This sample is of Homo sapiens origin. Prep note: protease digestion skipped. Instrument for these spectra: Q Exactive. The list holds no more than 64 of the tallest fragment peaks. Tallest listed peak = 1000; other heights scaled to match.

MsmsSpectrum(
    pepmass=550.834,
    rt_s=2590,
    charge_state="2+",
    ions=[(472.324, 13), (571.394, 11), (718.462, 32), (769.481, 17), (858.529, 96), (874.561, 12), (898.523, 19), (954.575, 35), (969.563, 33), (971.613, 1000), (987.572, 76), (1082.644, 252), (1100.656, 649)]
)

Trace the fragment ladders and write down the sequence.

Precursor neutral mass is 1099.653 Da (m/z 550.834, charge state 2+).

y ladder, starting at 19.018 for water plus a proton, read from the C-terminus:
y(n) 472.324: +453.306 = a gap, left open
y(n) 571.394: +99.070 = V
y(n) 718.462: +147.068 = F
y(n) 874.561: +156.099 = R
y(n) 971.613: +97.052 = P
Gap from the last y ion to MH+: 129.05 = E

b ions: N-terminus first, starting mass one proton (1.007):
b(n) 898.523: +897.516 = a gap, left open
b(n) 969.563: +71.040 = A
Step from the last b ion to MH+ less water: 113.09 = L/I

The complement of y 472.324 lies 269.18 from b 898.523: a gap (could be L/I + R, in either order)

The steps fix EPRFV[gap 269.18]AL, where a mass stands for residues that they leave open. Any L could be I.

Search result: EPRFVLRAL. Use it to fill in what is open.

LR accounts for the 269.18 gap (calc. 269.185).
The peptide's calculated mass is 1099.650 Da.

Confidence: almost certain, 99%
Marked peaks: 472.324 (y(4)), 571.394 (y(5)), 718.462 (y(6)), 769.481 (int. PRFVLR), 874.561 (y(7)), 898.523 (b(7)), 969.563 (b(8)), 971.613 (y(8)), 1100.656 (precursor)